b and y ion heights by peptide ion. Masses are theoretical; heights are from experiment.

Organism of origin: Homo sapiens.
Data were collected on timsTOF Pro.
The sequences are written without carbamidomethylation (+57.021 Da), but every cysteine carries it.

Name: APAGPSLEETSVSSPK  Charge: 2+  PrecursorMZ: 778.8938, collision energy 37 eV
297.156 | 66.7 "b4"
331.198 | 57.5 "y3"
594.325 | 47.1 "b7"
705.378 | 22.2 "y7"
723.367 | 33.3 "b8"
834.420 | 100.0 "y8"
852.410 | 50.3 "b9"
953.457 | 56.9 "b10"
963.463 | 45.1 "y9"
1040.490 | 43.1 "b11"
1076.547 | 54.2 "y10"
1139.558 | 42.5 "b12"
1163.579 | 51.6 "y11"
1260.632 | 92.8 "y12"
1317.653 | 39.2 "y13"

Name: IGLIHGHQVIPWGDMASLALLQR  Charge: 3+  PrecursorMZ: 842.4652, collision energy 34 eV
303.178 | 39.3 "y2"
397.281 | 40.8 "b4"
416.262 | 30.4 "y3"
428.743 | 47.6 "b8++"
478.277 | 50.8 "b9++"
529.346 | 52.9 "y4"
534.340 | 27.2 "b5"
534.819 | 71.7 "b10++"
583.346 | 54.4 "b11++"
600.383 | 57.6 "y5"
676.385 | 43.5 "b12++"
680.856 | 42.9 "y12++"
704.896 | 28.8 "b13++"
713.467 | 60.7 "y6"
728.420 | 28.8 "b7"
729.382 | 100.0 "y13++"
762.410 | 58.6 "b14++"
785.924 | 52.9 "y14++"
800.499 | 62.8 "y7"
827.930 | 44.0 "b15++"
863.448 | 20.9 "b16++"
871.536 | 39.8 "y8"
899.488 | 38.2 "y16++"
906.964 | 43.5 "b17++"
955.547 | 50.2 "b9"
963.506 | 41.4 "b18++"
968.017 | 41.4 "y17++"
1002.576 | 58.6 "y9"
1065.057 | 46.6 "y19++"
1068.631 | 77.5 "b10"
1117.603 | 34.0 "y10"
1174.625 | 41.9 "y11"
1457.757 | 22.0 "y13"

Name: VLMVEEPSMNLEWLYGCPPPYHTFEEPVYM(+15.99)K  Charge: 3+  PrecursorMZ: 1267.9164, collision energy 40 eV
443.269 | 45.1 "b4"
457.212 | 100.0 "y3"
556.280 | 69.2 "y4"
572.311 | 75.2 "b5"
653.333 | 7.5 "y5"
701.354 | 44.4 "b6"
1016.479 | 45.9 "b9"
1065.969 | 75.9 "y17++"
1130.522 | 58.6 "b10"
1551.198 | 95.5 "y25++"

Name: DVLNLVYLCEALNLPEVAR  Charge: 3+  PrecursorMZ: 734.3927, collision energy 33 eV
215.103 | 63.5 "b2"
328.187 | 51.7 "b3"
442.230 | 37.6 "b4"
555.314 | 33.7 "b5"
556.309 | 76.4 "y10++"
571.320 | 100.0 "y5"
654.382 | 36.5 "b6"
684.404 | 55.6 "y6"
798.447 | 57.3 "y7"
817.445 | 30.9 "b7"
911.531 | 38.2 "y8"
982.568 | 68.0 "y9"
1111.611 | 56.2 "y10"
1219.603 | 11.2 "b10"
1290.640 | 5.1 "b11"

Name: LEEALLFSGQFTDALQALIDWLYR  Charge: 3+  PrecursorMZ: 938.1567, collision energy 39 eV
243.134 | 85.7 "b2"
338.182 | 38.9 "y2"
372.177 | 32.2 "b3"
443.214 | 37.5 "b4"
451.266 | 100.0 "y3"
489.774 | 22.9 "y7++"
525.293 | 49.6 "y8++"
556.298 | 45.7 "b5"
589.322 | 52.1 "y9++"
637.346 | 76.1 "y4"
645.864 | 47.9 "y10++"
669.382 | 31.4 "b6"
752.373 | 76.4 "y5"
789.420 | 38.9 "y13++"
816.450 | 23.6 "b7"
865.457 | 33.2 "y6"
903.482 | 8.9 "b8"
955.494 | 42.1 "y16++"
978.541 | 31.4 "y7"
999.010 | 31.8 "y17++"
1049.578 | 18.2 "y8"
1072.544 | 16.4 "y18++"
1088.562 | 21.8 "b10"
1177.636 | 32.5 "y9"
1235.631 | 22.9 "b11"
1290.720 | 11.1 "y10"
1522.742 | 35.7 "b14"

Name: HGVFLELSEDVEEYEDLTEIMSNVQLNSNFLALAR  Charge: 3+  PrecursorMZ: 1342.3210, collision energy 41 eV
246.156 | 52.9 "y2"
359.240 | 27.4 "y3"
430.277 | 43.8 "y4"
543.361 | 47.1 "y5"
623.849 | 43.1 "y11++"
673.383 | 60.8 "y12++"
690.430 | 69.9 "y6"
804.473 | 34.6 "y7"
883.467 | 62.7 "b8"
891.505 | 100.0 "y8"
895.983 | 73.2 "y16++"
946.415 | 66.0 "b16++"
1005.548 | 46.4 "y9"
1012.510 | 32.0 "b9"
1067.570 | 46.4 "y19++"
1118.002 | 54.9 "b19++"
1118.632 | 71.2 "y10"
1127.537 | 32.7 "b10"
1174.544 | 43.8 "b20++"
1226.605 | 45.8 "b11"
1240.065 | 63.4 "b21++"
1246.690 | 37.3 "y11"
1271.136 | 42.5 "y22++"
1283.581 | 38.6 "b22++"
1345.759 | 7.2 "y12"
1355.648 | 16.3 "b12"
1390.136 | 31.4 "b24++"
1454.166 | 37.3 "b25++"
1484.690 | 45.8 "b13"
1546.834 | 40.5 "y14"

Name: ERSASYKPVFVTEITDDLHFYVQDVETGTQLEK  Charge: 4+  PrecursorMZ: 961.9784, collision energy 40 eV
389.239 | 45.4 "y3"
509.769 | 68.7 "b9++"
517.298 | 15.7 "y4"
531.252 | 49.7 "b5"
583.304 | 68.1 "b10++"
618.346 | 72.4 "y5"
632.838 | 100.0 "b11++"
675.367 | 69.2 "y6"
683.362 | 35.1 "b12++"
694.315 | 39.5 "b6"
747.883 | 45.4 "b13++"
776.415 | 44.9 "y7"
822.410 | 44.3 "b7"
854.949 | 90.3 "b15++"
905.457 | 34.6 "y8"
912.462 | 35.1 "b16++"
953.981 | 44.3 "y16++"
969.976 | 53.0 "b17++"
1095.047 | 43.2 "b19++"
1291.119 | 14.6 "y22++"

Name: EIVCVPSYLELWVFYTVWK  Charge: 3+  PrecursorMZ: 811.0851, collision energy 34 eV
243.134 | 48.5 "b2"
432.261 | 100.0 "y3"
502.233 | 20.4 "b4"
533.308 | 62.2 "y4"
564.797 | 67.0 "y8++"
601.301 | 65.0 "b5"
696.372 | 37.4 "y5"
843.440 | 34.5 "y6"
942.508 | 53.4 "y7"
948.450 | 56.8 "b8"
1061.534 | 40.3 "b9"
1128.588 | 27.2 "y8"
1303.660 | 32.5 "b11"

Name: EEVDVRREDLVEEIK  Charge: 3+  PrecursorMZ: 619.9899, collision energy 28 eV
259.092 | 40.9 "b2"
260.197 | 40.9 "y2"
473.188 | 27.1 "b4"
564.768 | 50.7 "b9++"
617.350 | 27.6 "y5"
621.310 | 44.4 "b10++"
670.844 | 45.8 "b11++"
693.391 | 58.6 "y11++"
730.435 | 32.9 "y6"
735.365 | 28.9 "b12++"
799.886 | 100.0 "b13++"
856.429 | 45.8 "b14++"
864.960 | 46.7 "y14++"